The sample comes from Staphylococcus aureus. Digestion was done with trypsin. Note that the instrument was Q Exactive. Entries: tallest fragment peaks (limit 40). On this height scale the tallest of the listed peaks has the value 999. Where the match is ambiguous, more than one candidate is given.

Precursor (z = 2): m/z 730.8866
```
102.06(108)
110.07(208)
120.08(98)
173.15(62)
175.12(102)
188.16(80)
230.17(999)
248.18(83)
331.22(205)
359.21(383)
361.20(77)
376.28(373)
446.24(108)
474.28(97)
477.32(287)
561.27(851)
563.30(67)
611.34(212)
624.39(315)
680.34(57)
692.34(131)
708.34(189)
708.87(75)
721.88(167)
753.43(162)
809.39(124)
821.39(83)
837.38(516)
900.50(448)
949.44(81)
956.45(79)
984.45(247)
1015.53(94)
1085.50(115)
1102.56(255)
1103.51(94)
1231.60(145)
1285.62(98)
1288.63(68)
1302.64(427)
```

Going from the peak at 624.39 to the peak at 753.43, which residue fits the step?
With a residue mass of 129.04, glutamate (E) matches the gap of 129.04.

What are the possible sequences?
- (tmt)-ESDFEFTK(tmt) (high)

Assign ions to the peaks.
376.28 is y1, 477.32 is y2, 624.39 is y3, 753.43 is y4, 900.50 is y5, 1015.53 is y6, 1102.56 is y7, 359.21 is b1, 446.24 is b2, 561.27 is b3, 708.34 is b4, 837.38 is b5, 984.45 is b6, 1085.50 is b7, 331.22 is a1, 680.34 is a4, 809.39 is a5, 956.45 is a6, 721.88 is precursor-H2O^2+, 102.06 is immonium E, 120.08 is immonium F, 230.17 is intact tag

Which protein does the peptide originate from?
Putative branched chain amino acids transporter (ycsG, A0A0U1MM63), residues 11 to 18 (shared; other genes: 12).